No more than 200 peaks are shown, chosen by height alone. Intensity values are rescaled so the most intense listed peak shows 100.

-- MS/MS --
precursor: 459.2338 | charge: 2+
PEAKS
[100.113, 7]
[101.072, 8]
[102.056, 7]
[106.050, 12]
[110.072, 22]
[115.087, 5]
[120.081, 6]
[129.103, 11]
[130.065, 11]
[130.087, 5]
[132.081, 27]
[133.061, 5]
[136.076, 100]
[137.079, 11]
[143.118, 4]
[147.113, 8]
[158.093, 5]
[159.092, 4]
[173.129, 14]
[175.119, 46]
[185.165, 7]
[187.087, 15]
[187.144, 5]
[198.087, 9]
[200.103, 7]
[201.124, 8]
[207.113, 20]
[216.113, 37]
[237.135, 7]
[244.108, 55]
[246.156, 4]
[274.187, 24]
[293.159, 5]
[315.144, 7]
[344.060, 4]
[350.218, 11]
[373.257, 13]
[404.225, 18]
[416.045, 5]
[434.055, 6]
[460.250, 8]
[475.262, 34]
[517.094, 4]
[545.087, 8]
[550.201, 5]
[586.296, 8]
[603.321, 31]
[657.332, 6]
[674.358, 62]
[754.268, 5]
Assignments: 175.119 (y1), 246.156 (y2), 404.225 (y4), 475.262 (y5), 603.321 (y6), 674.358 (y7), 244.108 (b2), 315.144 (b3), 158.093 (y1-NH3), 586.296 (y6-NH3), 293.159 (y6-H2O++), 657.332 (y7-NH3), 216.113 (a2), 200.103 (internal AQ), 101.072 (Imm-Q), 159.092 (Imm-W)
Match: GWAQAGTAR
Match confidence: near certain, 99%
Next best: none in contention
Mods: none | Formula: C39H60N14O12 | Theoretical neutral mass: 916.4515 Da | Backbone bonds with an ion: 6 of 8 | Measured neutral mass: 916.453 Da | Order taken from the database: G1-W2, G6-T7

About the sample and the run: For digestion, trypsin was used. Mass spectrometer: Q Exactive.